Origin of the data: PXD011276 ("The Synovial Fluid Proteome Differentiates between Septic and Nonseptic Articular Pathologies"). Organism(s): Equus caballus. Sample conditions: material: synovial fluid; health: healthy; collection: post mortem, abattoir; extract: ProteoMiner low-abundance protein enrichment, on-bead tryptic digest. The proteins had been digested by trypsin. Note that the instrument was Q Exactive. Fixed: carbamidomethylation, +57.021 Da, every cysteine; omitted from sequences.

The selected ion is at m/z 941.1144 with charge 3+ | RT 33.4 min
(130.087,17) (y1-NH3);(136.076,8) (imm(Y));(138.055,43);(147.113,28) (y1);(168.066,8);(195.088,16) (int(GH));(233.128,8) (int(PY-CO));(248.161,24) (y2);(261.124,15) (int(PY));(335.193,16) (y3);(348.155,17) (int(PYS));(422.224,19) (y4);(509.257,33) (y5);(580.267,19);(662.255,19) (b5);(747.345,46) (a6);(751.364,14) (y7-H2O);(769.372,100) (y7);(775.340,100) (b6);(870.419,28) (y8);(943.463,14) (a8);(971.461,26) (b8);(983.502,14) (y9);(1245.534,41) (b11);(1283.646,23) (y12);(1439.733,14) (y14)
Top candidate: REECSIPVCGGHGVTAQLTPYSSSTK (99%)
Molecular formula: C117H189N35O42S2
Precursor mass error: +1.5 ppm
Explained intensity: 90%
Bonds covered: 14 of 25